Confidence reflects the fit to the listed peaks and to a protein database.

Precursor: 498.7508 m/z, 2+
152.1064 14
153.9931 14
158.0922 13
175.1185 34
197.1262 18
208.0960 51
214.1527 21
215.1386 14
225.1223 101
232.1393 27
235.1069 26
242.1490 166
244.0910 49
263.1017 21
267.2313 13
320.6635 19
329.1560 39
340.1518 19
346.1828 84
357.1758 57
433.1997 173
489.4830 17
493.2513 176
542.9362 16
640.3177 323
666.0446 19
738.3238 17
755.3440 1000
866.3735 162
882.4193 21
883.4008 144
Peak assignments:
y1+ 175.1185
y5+ 640.3177
y5++ 320.6635
y6+ 755.3440
y7+ 883.4008
b2+ 242.1490
b3+ 357.1758
y1-NH3+ 158.0922
y6-NH3+ 738.3238
y7-NH3+ 866.3735
y7-H2O++ 433.1997
b2-NH3+ 225.1223
b3-NH3+ 340.1518
a2+ 214.1527
internal QD 244.0910
Assignment: LQDRDGHR
Match confidence: 95%
Other contenders: none found
Calculated mass: 995.4897 Da
Matched intensity: 80%
Cleavages seen: 4 of 7
Order not shown by the fragments: R4-H7

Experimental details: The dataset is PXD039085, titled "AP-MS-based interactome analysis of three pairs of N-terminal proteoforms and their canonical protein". Organism: Homo sapiens. Sample details: strain: HEK293T; material: cells (anti-FLAG pull-down from lysate); treatment: bait EIF4A1-FLAG canonical (full-length). enzyme=trypsin. MS2 spectra: HCD, acquired on Q Exactive HF.